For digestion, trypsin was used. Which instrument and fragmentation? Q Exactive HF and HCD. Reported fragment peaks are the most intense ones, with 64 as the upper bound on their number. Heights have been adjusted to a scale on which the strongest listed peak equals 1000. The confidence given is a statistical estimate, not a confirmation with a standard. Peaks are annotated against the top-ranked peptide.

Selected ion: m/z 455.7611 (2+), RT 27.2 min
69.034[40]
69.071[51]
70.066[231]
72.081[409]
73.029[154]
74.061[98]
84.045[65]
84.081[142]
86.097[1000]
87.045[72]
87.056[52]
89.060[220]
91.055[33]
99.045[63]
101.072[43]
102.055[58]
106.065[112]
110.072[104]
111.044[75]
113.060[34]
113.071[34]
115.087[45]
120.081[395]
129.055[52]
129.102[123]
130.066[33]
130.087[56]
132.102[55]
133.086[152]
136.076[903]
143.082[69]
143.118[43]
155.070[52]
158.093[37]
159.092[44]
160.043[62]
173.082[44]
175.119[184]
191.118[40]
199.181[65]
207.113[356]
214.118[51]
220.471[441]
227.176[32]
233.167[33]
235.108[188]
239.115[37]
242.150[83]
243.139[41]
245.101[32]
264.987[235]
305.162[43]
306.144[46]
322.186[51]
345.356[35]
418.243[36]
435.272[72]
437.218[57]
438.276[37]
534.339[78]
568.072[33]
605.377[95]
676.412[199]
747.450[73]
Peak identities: 72.081 immonium V; 86.097 immonium L/I; 115.087 internal AA-CO; 120.081 immonium F; 136.076 immonium Y; 143.082 internal AA; 158.093 y1-NH3; 175.119 y1; 207.113 a2; 214.118 internal AAA; 235.108 b2; 242.150 internal AAV; 305.162 y2-NH3; 306.144 b3; 322.186 y2; 418.243 y3-NH3; 435.272 y3; 534.339 y4; 605.377 y5; 676.412 y6; 747.450 y7
Match: YAAAVLFR
P(correct): 0.99
Chemical formula: C44H67N11O10
Calculated mass: 909.5072 Da
Intensity explained: 56%
Cleavages seen: 7 of 7
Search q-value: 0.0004
Measured neutral mass: 909.508 Da
Specificity: one end was not made by the enzyme